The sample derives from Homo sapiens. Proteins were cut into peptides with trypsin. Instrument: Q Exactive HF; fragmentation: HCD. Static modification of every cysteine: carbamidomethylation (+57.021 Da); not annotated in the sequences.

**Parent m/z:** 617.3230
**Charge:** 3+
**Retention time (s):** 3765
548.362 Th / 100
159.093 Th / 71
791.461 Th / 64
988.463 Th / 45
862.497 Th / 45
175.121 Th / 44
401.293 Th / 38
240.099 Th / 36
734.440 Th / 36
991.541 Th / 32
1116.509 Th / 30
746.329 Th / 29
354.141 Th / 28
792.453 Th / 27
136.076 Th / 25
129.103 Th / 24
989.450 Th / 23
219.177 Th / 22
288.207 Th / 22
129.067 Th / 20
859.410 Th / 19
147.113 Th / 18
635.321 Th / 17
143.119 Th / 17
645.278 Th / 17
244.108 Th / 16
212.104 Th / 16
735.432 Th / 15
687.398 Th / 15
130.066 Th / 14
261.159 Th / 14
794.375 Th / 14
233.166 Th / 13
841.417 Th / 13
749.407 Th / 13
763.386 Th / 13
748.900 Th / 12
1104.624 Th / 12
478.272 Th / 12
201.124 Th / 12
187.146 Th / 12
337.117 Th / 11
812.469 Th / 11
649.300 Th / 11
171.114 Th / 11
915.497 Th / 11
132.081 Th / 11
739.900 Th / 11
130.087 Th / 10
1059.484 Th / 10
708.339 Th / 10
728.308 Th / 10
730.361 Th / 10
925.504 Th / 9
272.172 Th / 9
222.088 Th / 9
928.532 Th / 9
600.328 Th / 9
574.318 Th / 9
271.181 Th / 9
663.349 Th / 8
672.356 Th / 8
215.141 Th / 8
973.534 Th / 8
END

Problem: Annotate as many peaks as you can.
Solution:
| m/z | ion |
|---|---|
| 175.121 | y(1) +R |
| 288.207 | y(2) +L |
| 401.293 | y(3) +L |
| 548.362 | y(4) +F |
| 734.440 | y(5) +W |
| 791.461 | y(6) +G |
| 862.497 | y(7) +A |
| 991.541 | y(8) +E |
| 1104.624 | y(9) +L |
| 748.900 | y(13)++ |
| 240.099 | b(2) +[Gln->pyro-Glu]-QQ |
| 354.141 | b(3) +N |
| 645.278 | b(6) +PGH |
| 746.329 | b(7) +T |
| 859.410 | b(8) +L |
| 988.463 | b(9) +E |
| 1059.484 | b(10) +A |
| 1116.509 | b(11) +G |
| 271.181 | y(2)-NH3 |
| 973.534 | y(8)-H2O |
| 663.349 | y(11)-NH3++ |
| 739.900 | y(13)-H2O++ |
| 222.088 | b(2)-H2O |
| 337.117 | b(3)-NH3 |
| 728.308 | b(7)-H2O |
| 212.104 | a(2) |
| 129.067 | internal-AG |
| 187.146 | internal-TL-CO |
| 215.141 | internal-TL |
| 233.166 | internal-FL-CO |
| 244.108 | internal-GW |
| 261.159 | internal-FL |
| 635.321 | internal-PGHTLE |
| 159.093 | immonium W |
| 749.407 | y(13)++ isotope |

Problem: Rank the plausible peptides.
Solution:
- [Gln->pyro-Glu]-QQNPGHTLEAGWFLLR - confident

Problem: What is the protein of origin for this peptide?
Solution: N-acylglucosamine 2-epimerase (RENBP, P51606), residues 253 to 268.

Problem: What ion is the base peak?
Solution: m/z 548.362 is labelled y(4), which refers to the last 4 residues (FLLR), charge 1+.